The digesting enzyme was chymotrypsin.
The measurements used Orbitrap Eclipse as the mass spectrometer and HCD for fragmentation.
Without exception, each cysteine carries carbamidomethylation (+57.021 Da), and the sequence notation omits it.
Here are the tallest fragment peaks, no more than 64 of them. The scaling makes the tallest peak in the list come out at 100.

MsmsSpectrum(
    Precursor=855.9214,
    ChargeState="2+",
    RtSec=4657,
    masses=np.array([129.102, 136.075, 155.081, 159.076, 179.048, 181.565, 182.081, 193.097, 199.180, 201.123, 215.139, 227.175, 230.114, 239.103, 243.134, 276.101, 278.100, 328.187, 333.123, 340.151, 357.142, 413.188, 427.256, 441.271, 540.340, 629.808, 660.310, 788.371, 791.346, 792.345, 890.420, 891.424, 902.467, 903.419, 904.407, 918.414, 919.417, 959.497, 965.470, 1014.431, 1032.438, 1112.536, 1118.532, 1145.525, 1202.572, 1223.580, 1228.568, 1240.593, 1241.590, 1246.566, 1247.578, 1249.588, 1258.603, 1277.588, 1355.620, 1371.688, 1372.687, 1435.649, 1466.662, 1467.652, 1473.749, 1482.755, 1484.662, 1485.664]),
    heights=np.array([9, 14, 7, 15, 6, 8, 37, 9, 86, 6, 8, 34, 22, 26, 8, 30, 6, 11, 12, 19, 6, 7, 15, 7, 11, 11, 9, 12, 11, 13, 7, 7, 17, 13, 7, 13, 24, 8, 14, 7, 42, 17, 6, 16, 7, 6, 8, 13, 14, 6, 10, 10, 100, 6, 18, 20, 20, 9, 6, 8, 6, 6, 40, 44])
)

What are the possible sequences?
LIEDQFRGPSDITGY - near certain

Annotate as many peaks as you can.
imm. Y = 136.075, int(GP) = 155.081, int(TG) = 159.076, y1 = 182.081, a2 = 199.180, int(IT) = 215.139, b2 = 227.175, y2 = 239.103, int(IE) = 243.134, y3 = 340.151, int(GPSD) = 357.142, b11++ = 629.808, b7 = 902.467, b8 = 959.497, y9 = 965.470, y10 = 1112.536, y11 = 1240.593, y11 isotope = 1241.590, b11 = 1258.603, y12 = 1355.620, b12 = 1371.688, b12 isotope = 1372.687, y13-H2O = 1466.662, y13 = 1484.662, y13 isotope = 1485.664

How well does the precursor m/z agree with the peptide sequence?
Since the calculated m/z is 855.9203, the error works out to +1.3 ppm.